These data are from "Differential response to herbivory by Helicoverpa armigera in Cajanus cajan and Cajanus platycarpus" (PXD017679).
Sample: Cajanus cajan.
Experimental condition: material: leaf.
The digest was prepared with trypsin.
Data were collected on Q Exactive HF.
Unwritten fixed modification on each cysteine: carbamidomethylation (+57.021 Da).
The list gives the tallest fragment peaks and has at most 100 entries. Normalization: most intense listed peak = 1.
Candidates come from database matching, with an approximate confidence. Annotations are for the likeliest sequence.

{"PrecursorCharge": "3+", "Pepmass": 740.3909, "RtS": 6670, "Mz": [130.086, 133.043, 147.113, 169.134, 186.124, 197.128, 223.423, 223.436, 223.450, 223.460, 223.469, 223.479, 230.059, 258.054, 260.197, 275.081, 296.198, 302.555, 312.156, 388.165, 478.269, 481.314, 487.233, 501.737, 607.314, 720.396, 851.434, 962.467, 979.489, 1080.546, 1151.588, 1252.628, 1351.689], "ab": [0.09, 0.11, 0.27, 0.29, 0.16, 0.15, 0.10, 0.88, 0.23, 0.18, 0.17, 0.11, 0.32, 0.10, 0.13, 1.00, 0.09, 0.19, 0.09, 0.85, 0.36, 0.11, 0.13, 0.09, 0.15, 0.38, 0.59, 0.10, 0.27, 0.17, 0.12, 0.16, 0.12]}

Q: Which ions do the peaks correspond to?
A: 130.086 -> y1-NH3; 133.043 -> a1; 147.113 -> y1; 169.134 -> PV-CO internal; 186.124 -> GK internal; 197.128 -> PV internal; 258.054 -> b2-NH3; 260.197 -> y2; 275.081 -> b2; 296.198 -> PVV internal; 388.165 -> b3; 478.269 -> y4; 487.233 -> b4; 607.314 -> y5; 720.396 -> y6; 851.434 -> y7; 962.467 -> y8-NH3; 979.489 -> y8; 1080.546 -> y9; 1151.588 -> y10; 1252.628 -> y11; 1351.689 -> y12

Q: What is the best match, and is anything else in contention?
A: CNLVGKPVVTATQMLESMIK (prob. 0.99)

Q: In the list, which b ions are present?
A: b2, b3 and b4.

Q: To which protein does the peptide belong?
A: Pyruvate kinase (KK1_036361, A0A151RI83), residues 287 to 306.

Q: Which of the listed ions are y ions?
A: y1, y2, y4, y5, y6, y7, y8, y9, y10, y11 and y12.